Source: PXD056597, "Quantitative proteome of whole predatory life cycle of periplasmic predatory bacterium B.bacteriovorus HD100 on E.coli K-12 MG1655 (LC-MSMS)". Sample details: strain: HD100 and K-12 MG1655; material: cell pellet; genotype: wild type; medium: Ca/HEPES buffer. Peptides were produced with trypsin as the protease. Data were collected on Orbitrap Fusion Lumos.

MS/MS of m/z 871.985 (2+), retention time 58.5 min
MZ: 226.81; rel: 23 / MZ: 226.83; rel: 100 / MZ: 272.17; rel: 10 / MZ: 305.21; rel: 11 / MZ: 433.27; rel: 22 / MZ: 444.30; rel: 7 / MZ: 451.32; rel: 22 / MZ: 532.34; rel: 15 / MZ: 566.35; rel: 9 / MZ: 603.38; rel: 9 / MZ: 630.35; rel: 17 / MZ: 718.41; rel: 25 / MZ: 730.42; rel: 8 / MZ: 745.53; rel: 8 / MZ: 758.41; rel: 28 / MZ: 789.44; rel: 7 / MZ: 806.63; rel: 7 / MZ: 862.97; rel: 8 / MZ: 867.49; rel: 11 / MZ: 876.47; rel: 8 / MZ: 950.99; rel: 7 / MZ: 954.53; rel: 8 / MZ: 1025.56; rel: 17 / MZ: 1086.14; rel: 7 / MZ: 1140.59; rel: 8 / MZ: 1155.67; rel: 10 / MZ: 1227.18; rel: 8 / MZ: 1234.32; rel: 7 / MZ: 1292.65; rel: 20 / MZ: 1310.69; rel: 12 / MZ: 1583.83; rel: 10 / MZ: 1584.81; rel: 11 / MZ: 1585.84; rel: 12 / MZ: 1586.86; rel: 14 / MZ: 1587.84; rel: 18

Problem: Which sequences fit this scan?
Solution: [+304.2071]-QVADASMGLDK[+304.2071] [99%]

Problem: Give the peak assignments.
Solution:
  305.21 tag ion
  433.27 b1
  451.32 y1
  532.34 b2
  566.35 y2
  603.38 b3
  718.41 b4
  789.44 b5
  862.97 prec-H2O++
  867.49 y5
  876.47 b6
  954.53 y6
  1025.56 y7
  1140.59 y8
  1292.65 b10
  1310.69 y10

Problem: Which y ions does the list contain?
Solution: y1, y2, y5, y6, y7, y8 and y10.

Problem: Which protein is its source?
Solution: Acriflavin resistance protein (acrD, Q6MP63), residues 264 to 274.